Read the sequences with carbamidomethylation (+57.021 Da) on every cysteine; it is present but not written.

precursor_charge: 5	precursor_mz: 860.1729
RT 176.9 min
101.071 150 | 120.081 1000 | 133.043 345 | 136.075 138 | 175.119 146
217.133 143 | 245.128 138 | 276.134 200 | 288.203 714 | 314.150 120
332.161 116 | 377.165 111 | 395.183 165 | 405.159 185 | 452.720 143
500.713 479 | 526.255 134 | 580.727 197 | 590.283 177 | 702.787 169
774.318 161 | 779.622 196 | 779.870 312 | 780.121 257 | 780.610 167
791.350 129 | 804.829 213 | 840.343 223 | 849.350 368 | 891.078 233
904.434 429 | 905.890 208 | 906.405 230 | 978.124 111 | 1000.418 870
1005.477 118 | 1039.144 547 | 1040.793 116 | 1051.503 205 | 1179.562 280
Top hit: AWHPEHFVCGGCSTALGGSSFFEKDGAPFCPECYFER (uncertain)
Precursor neutral mass: 4295.828 Da
Peak labels:
120.081 → Imm-F
1000.418 → y_7
500.713 → y_7^2
849.350 → b_15^2
133.043 → Imm-C(cam)
840.343 → b_15-H2O^2
804.829 → b_14-H2O^2
905.890 → b_16^2
580.727 → y_8^2
405.159 → internal-PFC
702.787 → y_10^2
395.183 → b_3
774.318 → y_5
175.119 → y_1
217.133 → internal-PF-CO
136.075 → Imm-Y
245.128 → internal-PF

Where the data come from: The sample is from Homo sapiens. FFPE tissue protein extraction, Super-SILAC heavy reference spike-in, FASP digestion, strong anion exchange (SAX) fractionation into six fractions, LC-MS/MS on Q Exactive. Sample details: material: prostate tissue (FFPE radical prostatectomy); extract: whole cell protein extract, SAX fractionated; method: Super-SILAC spike-in reference, Q Exactive. Digestion enzyme: trypsin. For these spectra the fragmentation method was HCD.